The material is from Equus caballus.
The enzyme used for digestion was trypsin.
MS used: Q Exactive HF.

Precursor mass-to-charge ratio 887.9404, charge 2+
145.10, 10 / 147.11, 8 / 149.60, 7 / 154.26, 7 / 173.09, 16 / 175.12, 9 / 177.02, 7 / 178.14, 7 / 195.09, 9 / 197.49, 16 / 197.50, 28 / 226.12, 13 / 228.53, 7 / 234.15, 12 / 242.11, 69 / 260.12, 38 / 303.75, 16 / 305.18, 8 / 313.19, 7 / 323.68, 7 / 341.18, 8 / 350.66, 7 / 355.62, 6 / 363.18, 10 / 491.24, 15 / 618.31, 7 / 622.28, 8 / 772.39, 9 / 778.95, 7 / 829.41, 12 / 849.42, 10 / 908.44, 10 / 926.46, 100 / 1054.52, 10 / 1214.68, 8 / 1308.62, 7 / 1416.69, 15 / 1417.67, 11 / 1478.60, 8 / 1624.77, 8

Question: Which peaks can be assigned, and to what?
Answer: a2 = 145.10, y1 = 147.11, b2 = 173.09, internal HG = 195.09, internal PQ = 226.12, y2 = 234.15, b3-H2O = 242.11, b3 = 260.12, y3 = 305.18, b4-H2O = 341.18, internal PQH = 363.18, internal PQHGA = 491.24, y6 = 618.31, y8 = 772.39, y9 = 829.41, b9 = 849.42, y10-H2O = 908.44, y10 = 926.46, y12 = 1054.52, y15 = 1416.69

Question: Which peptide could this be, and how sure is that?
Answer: TASVPQHGAPGPGPTDASK 0.99

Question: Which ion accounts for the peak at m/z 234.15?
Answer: m/z 234.15 represents y2, namely the last 2 residues (SK), charge 1+.

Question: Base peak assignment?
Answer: For m/z 926.46, the assignment is y10: the last 10 residues (PGPGPTDASK), charge 1+.

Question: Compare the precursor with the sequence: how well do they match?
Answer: Compared with the calculated m/z (887.9396), the error amounts to +0.9 ppm.

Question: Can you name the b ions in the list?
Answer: b2, b3 and b9.